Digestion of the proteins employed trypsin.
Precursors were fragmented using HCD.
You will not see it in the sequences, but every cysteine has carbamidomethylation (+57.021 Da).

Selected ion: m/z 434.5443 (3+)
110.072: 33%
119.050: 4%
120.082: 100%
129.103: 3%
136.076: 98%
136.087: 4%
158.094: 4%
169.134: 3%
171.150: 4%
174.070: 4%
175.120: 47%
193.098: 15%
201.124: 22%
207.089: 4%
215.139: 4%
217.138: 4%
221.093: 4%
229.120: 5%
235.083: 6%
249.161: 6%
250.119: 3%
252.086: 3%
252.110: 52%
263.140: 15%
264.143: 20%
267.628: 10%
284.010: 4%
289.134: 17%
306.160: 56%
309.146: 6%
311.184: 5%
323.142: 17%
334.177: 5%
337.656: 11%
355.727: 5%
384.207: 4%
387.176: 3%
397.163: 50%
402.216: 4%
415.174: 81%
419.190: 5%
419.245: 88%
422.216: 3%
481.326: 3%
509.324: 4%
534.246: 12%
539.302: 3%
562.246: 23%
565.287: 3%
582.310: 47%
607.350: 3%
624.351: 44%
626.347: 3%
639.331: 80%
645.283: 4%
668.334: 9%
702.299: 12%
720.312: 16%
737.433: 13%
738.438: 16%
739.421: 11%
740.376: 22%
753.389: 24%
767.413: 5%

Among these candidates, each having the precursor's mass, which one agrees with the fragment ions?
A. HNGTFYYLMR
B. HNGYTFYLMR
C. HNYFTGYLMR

Candidate C.

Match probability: 99%
Labelled peaks:
* 175.120 = y1+ +R
* 306.160 = y2+ +M
* 419.245 = y3+ +L
* 582.310 = y4+ +Y
* 639.331 = y5+ +G
* 740.376 = y6+ +T
* 252.110 = b2+ +HN
* 415.174 = b3+ +Y
* 562.246 = b4+ +F
* 720.312 = b6+ +TG
* 158.094 = y1-NH3+
* 289.134 = y2-NH3+
* 402.216 = y3-NH3+
* 565.287 = y4-NH3+
* 235.083 = b2-NH3+
* 397.163 = b3-H2O+
* 645.283 = b5-H2O+
* 323.142 = b5-H2O++
* 702.299 = b6-H2O+
* 387.176 = a3+
* 534.246 = a4+
* 193.098 = int GY-CO
* 221.093 = int GY
* 334.177 = int GYL
* 110.072 = immonium H
* 120.082 = immonium F
* 136.076 = immonium Y